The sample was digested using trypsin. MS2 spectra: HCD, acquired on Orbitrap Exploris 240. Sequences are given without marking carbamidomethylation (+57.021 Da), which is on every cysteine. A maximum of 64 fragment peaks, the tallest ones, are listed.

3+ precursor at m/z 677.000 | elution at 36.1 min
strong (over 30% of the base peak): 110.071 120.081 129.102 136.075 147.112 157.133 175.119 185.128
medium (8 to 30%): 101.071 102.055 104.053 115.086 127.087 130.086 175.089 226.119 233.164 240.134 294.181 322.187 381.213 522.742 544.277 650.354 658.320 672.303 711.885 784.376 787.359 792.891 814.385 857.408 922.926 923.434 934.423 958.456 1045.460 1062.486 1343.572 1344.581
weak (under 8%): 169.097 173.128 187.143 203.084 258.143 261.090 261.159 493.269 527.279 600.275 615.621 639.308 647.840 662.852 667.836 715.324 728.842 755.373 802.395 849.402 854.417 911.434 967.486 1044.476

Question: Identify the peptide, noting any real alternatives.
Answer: IAMEKLSGHQFENYSFK
Reliability: 99%

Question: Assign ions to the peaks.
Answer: y(1)-18 129.10 | a(2) 157.13 | imm F 120.08 | b(2) 185.13 | imm Y 136.08 | imm H 110.07 | y(1) 147.11 | y(15)^2+i 923.43 | y(7) 934.42 | y(13)^2 792.89 | y(3) 381.21 | imm M 104.05 | imm Q 101.07 | y(2) 294.18 | y(1)-17 130.09 | int. EK-18 240.13 | y(16)^2 958.46 | y(15)^2 922.93 | int. AM-28 175.09 | y(14)^2 857.41 | y(13)-17^2 784.38 | y(5) 658.32 | imm E 102.06 | y(8)-17 1045.46 | y(6) 787.36 | y(11)^2 672.30 | y(4) 544.28 | y(8)-18^2 522.74 | y(8) 1062.49 | int. ME 261.09 | y(15)^3 615.62 | y(12)^2 728.84 | int. EK 258.14 | int. AM 203.08 | y(9)^2 600.28 | y(16)^3 639.31 | y(8)-18 1044.48 | b(9) 967.49